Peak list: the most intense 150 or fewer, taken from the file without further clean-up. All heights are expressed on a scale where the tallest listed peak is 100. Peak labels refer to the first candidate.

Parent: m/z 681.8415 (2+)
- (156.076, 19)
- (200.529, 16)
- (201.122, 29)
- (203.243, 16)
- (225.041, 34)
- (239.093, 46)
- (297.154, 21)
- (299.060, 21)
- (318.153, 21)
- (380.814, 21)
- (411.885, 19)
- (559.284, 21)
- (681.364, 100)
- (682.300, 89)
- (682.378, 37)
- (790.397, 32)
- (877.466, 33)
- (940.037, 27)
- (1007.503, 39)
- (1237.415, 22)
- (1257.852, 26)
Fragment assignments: b9-H2O (1007.503); y6 (790.397); b2 (201.122)
Top candidate: SLSERSHEVYR
Estimated confidence: possible, 60%
Alternatives: other - possible, 40%

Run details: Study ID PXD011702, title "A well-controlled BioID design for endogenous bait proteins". Species sampled: Homo sapiens. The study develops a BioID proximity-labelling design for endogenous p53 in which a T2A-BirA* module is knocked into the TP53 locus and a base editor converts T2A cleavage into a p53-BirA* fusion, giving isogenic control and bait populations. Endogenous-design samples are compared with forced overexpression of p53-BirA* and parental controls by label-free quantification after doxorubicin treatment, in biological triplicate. Conditions of this sample: strain: HCT116; material: cells; treatment: doxorubicin and biotin; dose: doxorubicin 1 µM; biotin 50 µM; time: 24 h; medium: McCoy's 5A with dialyzed FBS; extract: streptavidin enrichment of biotinylated proteins. The proteins underwent trypsin digestion. Spectra from Q Exactive. Where isotope peaks gave a fragment's charge, it was converted to its singly charged m/z.